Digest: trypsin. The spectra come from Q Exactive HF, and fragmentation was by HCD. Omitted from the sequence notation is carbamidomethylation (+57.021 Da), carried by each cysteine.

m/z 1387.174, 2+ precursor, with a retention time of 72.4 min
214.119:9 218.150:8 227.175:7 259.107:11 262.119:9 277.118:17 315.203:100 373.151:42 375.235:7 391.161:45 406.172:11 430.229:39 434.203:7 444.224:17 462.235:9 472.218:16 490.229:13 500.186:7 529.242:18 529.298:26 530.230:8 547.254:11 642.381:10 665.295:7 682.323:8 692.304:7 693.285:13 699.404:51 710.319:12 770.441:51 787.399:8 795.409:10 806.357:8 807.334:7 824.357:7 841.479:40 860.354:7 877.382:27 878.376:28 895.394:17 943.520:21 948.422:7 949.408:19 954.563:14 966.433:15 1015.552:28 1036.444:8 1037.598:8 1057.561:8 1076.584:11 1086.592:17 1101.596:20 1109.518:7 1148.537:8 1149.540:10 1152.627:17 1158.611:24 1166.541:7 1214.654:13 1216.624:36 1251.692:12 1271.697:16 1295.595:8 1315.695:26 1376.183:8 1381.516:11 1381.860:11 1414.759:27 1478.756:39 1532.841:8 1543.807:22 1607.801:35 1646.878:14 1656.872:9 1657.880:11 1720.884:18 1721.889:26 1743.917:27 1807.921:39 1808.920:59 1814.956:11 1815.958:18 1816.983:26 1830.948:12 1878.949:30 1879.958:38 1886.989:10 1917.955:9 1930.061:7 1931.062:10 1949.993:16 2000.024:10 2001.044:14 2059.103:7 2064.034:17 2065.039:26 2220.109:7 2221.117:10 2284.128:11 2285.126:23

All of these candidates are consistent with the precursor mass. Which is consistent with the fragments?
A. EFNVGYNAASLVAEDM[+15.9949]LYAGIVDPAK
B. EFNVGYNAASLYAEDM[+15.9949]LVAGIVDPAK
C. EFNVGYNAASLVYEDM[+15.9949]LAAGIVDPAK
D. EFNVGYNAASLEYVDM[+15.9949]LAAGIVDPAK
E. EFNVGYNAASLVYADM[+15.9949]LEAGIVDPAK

D, EFNVGYNAASLEYVDM[+15.9949]LAAGIVDPAK. Matched fragment ions of the b and y series: 23 for A, 23 for B, 27 for C, 30 for D and 23 for E.

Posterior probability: 0.99
Peak annotations:
315.203  y3
1808.920  y17 iso1
699.404  y7
770.441  y8
391.161  b3
373.151  b3-H2O
841.479  y9
1807.921  y17
1478.756  y14
430.229  y4
1879.958  y18 iso1
1216.624  y12
1607.801  y15
1878.949  y18
878.376  b8-NH3
1743.917  y17-CH4SO
1414.759  y14-CH4SO
877.382  b8-H2O
1315.695  y13
2065.039  y20 iso1
529.298  y5
1721.889  y16 iso1
2285.126  y22 iso1
1543.807  y15-CH4SO
1101.596  y11
949.408  b9-NH3
529.242  b5-H2O
1720.884  y16
1815.958  y18-CH4SO iso1
895.394  b8
2064.034  y20
277.118  b2
1152.627  y12-CH4SO
472.218  b4-H2O
1949.993  y19
966.433  b9
954.563  y10
2001.044  y20-CH4SO iso1
490.229  b4
693.285  b6-NH3
1251.692  y13-CH4SO
710.319  b6
2284.128  y22
406.172  internal GYNA
259.107  b2-H2O
547.254  b5
1814.956  y18-CH4SO
2221.117  y22-CH4SO iso1
2000.024  y20-CH4SO
642.381  y6
1149.540  b11-H2O iso1
462.235  a4
262.119  internal FN
214.119  internal NV
682.323  a6
218.150  y2
1148.537  b11-H2O
1037.598  y11-CH4SO
1295.595  b12
530.230  b5-NH3
1036.444  b10-NH3
692.304  b6-H2O
807.334  b7-NH3
434.203  internal NVGY
824.357  b7
948.422  b9-H2O
1166.541  b11
2220.109  y22-CH4SO